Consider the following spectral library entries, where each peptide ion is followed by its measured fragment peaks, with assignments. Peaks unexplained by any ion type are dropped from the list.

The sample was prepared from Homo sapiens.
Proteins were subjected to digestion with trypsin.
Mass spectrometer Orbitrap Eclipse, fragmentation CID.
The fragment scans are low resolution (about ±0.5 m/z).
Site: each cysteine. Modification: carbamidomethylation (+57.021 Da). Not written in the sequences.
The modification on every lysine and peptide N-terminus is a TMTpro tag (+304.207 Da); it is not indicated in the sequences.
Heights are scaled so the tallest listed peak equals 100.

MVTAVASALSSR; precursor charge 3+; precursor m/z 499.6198
<peaks>
262.17 21 y2
349.15 49 y3
439.34 89 b6(2+)
462.27 67 y4
463.18 13 y4 iso1
473.80 45 b7-H2O(2+)
482.04 23 y10(2+)
482.87 55 b7(2+)
509.40 78 b8-H2O(2+)
518.41 39 b8(2+)
533.23 30 y5
574.92 100 b9(2+)
618.41 92 b10(2+)
620.33 40 y6
621.35 13 y6 iso1
673.36 13 y7-H2O
689.34 10 b4-H2O
691.36 26 y7
707.41 32 b4
806.46 11 b5
</peaks>
Estimated confidence: 99%

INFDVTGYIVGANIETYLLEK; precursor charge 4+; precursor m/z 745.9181
<peaks>
451.33 73 y1
452.29 13 y1 iso1
580.40 78 y2
581.37 16 y2 iso1
607.95 65 b8(2+)
661.45 20 b3-H2O
664.60 96 b9(2+)
693.47 26 y3
714.11 100 b10(2+)
769.13 13 b12-H2O(2+) or y11-H2O(2+)
778.10 56 y11(2+) or b12(2+)
806.63 16 y4
827.69 53 y12(2+)
884.21 20 y13(2+)
893.55 15 b5
1144.87 24 b18(2+)
</peaks>
Estimated confidence: 99%

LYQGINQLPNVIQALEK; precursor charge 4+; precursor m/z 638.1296
<peaks>
451.33 71 y1
452.34 23 y1 iso1
561.57 46 b7(2+)
580.37 70 y2
618.07 100 b8(2+)
658.58 69 y9(2+)
715.26 15 y10(2+)
766.55 14 b4
829.72 13 b12(2+)
929.36 36 b14(2+)
</peaks>
Estimated confidence: 99%